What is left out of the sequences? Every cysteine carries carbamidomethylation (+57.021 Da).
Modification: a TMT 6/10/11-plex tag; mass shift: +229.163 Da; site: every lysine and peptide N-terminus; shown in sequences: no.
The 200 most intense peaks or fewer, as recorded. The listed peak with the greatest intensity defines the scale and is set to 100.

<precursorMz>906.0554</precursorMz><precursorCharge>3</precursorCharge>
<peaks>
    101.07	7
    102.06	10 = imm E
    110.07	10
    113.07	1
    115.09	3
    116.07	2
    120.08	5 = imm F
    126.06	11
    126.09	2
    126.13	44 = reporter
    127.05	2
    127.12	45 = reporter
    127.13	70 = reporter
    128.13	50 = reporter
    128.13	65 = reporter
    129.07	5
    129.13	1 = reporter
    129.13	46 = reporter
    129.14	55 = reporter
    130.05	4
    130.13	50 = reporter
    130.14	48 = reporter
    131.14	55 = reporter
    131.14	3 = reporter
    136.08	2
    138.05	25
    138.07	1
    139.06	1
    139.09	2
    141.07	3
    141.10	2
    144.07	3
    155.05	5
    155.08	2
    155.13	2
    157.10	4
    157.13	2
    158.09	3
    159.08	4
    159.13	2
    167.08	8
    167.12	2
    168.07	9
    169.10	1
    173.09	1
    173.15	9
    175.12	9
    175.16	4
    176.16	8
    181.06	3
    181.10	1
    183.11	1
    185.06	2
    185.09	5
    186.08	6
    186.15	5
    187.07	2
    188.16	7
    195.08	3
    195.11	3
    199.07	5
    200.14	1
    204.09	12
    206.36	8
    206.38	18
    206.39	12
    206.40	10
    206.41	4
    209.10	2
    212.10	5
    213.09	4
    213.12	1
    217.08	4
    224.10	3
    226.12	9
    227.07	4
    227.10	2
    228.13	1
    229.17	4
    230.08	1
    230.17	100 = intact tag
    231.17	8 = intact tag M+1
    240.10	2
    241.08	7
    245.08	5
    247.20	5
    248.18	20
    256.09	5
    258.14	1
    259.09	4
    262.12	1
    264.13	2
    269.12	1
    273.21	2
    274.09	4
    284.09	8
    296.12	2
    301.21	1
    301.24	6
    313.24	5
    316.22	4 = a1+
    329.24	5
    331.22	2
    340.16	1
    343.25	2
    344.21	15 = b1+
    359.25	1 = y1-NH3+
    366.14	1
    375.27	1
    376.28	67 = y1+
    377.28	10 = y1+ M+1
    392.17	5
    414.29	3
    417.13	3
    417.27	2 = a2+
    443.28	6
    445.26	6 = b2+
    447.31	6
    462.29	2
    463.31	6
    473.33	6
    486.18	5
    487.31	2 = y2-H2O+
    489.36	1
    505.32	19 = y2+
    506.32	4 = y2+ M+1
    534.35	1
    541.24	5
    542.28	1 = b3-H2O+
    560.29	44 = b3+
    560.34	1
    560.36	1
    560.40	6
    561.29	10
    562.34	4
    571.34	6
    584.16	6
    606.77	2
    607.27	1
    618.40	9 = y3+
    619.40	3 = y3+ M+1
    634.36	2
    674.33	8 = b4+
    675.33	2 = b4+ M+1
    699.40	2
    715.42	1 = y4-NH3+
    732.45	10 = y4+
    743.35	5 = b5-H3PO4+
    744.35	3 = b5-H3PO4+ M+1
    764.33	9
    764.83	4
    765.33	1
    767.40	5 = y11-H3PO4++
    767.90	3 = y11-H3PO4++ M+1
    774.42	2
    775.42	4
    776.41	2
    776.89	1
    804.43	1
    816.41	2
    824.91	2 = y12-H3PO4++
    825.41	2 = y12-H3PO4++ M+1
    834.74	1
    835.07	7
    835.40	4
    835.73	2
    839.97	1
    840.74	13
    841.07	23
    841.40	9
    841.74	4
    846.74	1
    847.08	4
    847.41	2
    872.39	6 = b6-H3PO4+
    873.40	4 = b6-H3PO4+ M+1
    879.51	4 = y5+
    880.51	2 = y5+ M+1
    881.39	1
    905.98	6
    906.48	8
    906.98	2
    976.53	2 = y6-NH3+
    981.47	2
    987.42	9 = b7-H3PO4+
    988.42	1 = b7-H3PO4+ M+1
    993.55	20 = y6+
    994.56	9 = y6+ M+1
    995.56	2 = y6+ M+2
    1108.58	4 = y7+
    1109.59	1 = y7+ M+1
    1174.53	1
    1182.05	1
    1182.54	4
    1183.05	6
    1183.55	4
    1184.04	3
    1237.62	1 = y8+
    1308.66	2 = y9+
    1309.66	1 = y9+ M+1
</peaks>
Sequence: NTDNS[Phospho]EDS[Phospho]RAEDNFNLEK - high, 99%
Modifications: phosphorylation on S5 and phosphorylation on S8; Calculated mass: 2715.1468 Da; Error: -0.9 ppm; Share of listed intensity explained: 61%; Cleavages seen: 13 of 17; Protein match: Protein polybromo-1 (PBRM1, Q86U86); Protein positions: 1112-1129; Species: Homo sapiens

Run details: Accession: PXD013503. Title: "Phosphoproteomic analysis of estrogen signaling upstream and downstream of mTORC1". Organism of origin: Homo sapiens. Experimental condition: strain: MCF-7; material: cells; mixed conditions: estrogen; estrogen plus rapamycin. Acquisition instrument: Q Exactive.